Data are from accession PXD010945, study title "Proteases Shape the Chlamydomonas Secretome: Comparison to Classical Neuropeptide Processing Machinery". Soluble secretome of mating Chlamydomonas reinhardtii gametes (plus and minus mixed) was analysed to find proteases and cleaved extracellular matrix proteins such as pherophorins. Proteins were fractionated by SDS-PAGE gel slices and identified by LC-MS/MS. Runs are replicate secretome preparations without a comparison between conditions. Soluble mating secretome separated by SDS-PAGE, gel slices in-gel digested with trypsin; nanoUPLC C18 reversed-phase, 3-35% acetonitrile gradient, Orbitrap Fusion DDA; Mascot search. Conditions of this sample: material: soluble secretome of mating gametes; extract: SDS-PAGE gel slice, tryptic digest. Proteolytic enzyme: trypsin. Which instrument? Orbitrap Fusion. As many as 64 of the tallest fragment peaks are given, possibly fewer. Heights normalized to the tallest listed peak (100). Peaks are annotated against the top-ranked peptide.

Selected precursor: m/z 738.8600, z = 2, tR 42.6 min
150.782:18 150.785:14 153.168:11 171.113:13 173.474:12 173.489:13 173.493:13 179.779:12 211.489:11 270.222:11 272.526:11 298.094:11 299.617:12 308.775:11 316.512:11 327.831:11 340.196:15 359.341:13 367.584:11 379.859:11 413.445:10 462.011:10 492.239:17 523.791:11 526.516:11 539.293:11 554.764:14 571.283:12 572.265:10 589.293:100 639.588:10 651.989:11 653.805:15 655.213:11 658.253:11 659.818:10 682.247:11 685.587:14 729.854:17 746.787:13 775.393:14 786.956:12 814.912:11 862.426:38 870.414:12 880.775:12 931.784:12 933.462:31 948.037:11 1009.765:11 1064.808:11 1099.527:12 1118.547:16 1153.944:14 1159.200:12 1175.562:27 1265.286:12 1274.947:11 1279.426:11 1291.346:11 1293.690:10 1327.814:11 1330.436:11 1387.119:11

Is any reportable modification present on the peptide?
Nope.

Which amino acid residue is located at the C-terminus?
Lysine [K].

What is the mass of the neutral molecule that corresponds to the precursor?
1475.705 Da, where the mass equals 2 times (m/z − 1.00728).

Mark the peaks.
- 589.293: y6
- 862.426: y9
- 933.462: y10
- 1175.562: y14
- 729.854: parent-18^2
- 492.239: y5
- 1118.547: y13
- 653.805: y15^2
- 775.393: y8
- 171.113: b2
- 571.283: y6-18
- 870.414: b11-18
- 572.265: y6-17

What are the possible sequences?
IGMGGGAASSVPSGSNK
Match confidence: secure, 99%

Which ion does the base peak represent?
m/z 589.293 is y6: the last 6 residues (PSGSNK), charge 1+.

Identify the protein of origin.
phosphoribosylformylglycinamidine synthase (CHLRE_08g364800v5, A8J3Y6), residues 540 to 556.